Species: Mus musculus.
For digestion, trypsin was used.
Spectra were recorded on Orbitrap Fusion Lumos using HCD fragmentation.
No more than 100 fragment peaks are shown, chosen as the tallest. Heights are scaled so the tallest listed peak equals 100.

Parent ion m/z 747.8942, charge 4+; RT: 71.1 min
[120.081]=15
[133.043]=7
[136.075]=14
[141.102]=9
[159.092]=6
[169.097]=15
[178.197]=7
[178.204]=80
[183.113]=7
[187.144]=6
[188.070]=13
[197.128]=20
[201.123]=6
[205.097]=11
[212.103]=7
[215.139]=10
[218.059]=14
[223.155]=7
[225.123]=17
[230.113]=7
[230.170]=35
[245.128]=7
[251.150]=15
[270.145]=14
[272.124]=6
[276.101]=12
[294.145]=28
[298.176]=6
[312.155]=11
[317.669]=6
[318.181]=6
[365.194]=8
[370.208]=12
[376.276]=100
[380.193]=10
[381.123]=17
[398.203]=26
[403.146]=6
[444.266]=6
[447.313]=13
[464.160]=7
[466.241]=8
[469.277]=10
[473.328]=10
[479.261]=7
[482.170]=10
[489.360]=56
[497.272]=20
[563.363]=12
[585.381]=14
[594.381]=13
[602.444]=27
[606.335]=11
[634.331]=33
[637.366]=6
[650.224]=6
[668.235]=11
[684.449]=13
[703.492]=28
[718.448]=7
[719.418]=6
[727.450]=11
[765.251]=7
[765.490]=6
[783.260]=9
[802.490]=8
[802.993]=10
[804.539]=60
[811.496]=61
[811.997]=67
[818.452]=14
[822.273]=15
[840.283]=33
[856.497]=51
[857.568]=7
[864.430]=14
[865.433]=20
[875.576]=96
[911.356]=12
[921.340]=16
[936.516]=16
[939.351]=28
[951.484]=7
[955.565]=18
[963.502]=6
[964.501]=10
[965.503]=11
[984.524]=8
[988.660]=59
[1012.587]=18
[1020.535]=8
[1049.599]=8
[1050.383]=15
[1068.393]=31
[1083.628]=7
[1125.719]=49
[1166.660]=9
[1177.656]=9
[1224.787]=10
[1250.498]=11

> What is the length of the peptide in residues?
Residue count: 27.

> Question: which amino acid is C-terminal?
K, lysine.

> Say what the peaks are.
a1 = 133.043 | imm. Y = 136.075 | internal-PA-CO = 141.102 | internal-PA = 169.097 | internal-IS-H2O = 183.113 | internal-TL-CO = 187.144 | internal-VP = 197.128 | internal-IS = 201.123 | internal-ATG-H2O = 212.103 | internal-TL = 215.139 | b2 = 218.059 | internal-HL-CO = 223.155 | internal-ATG = 230.113 | cleaved tag = 230.170 | internal-HL = 251.150 | internal-PAT = 270.145 | internal-DGV = 272.124 | internal-GAVH = 365.194 | y1 = 376.276 | b3 = 381.123 | internal-PATGA = 398.203 | internal-TGED = 403.146 | b4-H2O = 464.160 | b4 = 482.170 | y2 = 489.360 | internal-PATGAV = 497.272 | y8^2 = 563.363 | y3 = 602.444 | b6-H2O = 650.224 | b6 = 668.235 | y4 = 703.492 | y12-H2O^2 = 718.448 | y12^2 = 727.450 | b7-H2O = 765.251 | b7 = 783.260 | y14-H2O^2 = 802.490 | y14-H2O^2 isotope = 802.993 | y5 = 804.539 | y14^2 = 811.496 | y14^2 isotope = 811.997 | b8-H2O = 822.273 | b8 = 840.283 | y6-H2O = 857.568 | y6 = 875.576 | a9 = 911.356 | b9-H2O = 921.340 | b9 = 939.351 | y7 = 988.660 | b10-H2O = 1050.383 | b10 = 1068.393 | y8 = 1125.719 | y9 = 1224.787 | b12-H2O = 1250.498

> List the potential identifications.
C(cam)GYTGEDGVEISVPATGAVHLATTLLK(tmt)
Confidence: 0.99
Could also be: none close

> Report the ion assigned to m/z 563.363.
The signal at m/z 563.363 is annotated y8^2: the last 8 residues (HLATTLLK), charge 2+.

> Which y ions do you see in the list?
y1, y2, y3, y4, y5, y6, y7, y8, y9, y12 and y14.